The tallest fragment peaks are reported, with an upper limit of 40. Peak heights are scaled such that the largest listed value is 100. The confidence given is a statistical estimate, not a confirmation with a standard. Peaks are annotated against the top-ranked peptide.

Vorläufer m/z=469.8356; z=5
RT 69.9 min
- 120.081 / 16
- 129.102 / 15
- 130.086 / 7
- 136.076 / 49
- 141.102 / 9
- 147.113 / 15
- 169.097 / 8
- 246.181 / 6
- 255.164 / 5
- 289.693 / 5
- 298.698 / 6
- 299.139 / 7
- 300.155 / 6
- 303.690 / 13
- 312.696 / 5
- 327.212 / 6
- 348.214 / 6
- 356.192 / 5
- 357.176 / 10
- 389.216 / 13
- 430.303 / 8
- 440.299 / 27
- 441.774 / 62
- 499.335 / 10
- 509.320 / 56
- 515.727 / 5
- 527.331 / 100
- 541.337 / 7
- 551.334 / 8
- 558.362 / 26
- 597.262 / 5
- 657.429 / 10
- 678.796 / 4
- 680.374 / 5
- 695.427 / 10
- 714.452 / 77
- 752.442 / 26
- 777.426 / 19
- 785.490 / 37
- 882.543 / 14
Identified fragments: 147.113 y1 +K | 551.334 y4 +FTR | 680.374 y5 +E | 777.426 y6 +P | 389.216 y6²⁺ | 678.796 b11²⁺ | 129.102 y1-H2O | 130.086 y1-NH3 | 299.139 a2 | 120.081 F immonium | 136.076 Y immonium
First choice: YYNSDMHRAAFVLPEFTRK (0.90)
Calculated mass: 2344.1423 Da
Precursor error: -0.3 ppm
Intensity explained: 22%
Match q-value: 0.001
Protein's organism: Mus musculus
Precursor neutral mass: 2344.142 Da
Order taken from the database: Y1-F11, V12-L13, F16-R18

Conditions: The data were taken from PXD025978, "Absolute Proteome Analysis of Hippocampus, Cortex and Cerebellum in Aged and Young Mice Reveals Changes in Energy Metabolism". The analysed material came from Mus musculus. Conditions of this sample: strain: C57BL/10J; extract: SDS lysate, MED FASP LysC and trypsin digest. Cleaved with trypsin. The instrument was Q Exactive HF, and the fragmentation method was HCD.